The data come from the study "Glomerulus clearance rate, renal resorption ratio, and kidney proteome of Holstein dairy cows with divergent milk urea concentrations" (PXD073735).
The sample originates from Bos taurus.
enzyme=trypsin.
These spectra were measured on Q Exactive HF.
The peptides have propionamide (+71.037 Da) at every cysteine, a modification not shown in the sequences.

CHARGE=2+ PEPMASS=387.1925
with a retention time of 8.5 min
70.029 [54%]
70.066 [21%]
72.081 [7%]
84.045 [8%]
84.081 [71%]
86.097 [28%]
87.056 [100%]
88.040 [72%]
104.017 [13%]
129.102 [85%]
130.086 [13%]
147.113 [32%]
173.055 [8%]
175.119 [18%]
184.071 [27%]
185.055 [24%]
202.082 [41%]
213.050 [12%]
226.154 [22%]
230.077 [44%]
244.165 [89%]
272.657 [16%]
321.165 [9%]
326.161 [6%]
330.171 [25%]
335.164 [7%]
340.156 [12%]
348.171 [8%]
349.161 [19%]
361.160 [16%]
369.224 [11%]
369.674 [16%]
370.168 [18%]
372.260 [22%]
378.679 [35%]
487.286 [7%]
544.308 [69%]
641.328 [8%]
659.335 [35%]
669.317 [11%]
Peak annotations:
70.066: immonium P
84.081: immonium K-NH3
87.056: a1
88.040: immonium D
129.102: y1-H2O
130.086: y1-NH3
147.113: y1
173.055: DG internal
202.082: a2
213.050: b2-NH3
226.154: y2-H2O
230.077: b2
244.165: y2
272.657: y5++
321.165: y6-H2O++
330.171: y6++
372.260: y3
378.679: prec-NH3++
487.286: y4
544.308: y5
641.328: y6-H2O
659.335: y6
Possible identities:
* NDGDKPK, 0.99
Modifications: none
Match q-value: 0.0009
Cleavage: one end was not made by the enzyme
Order taken from the database: none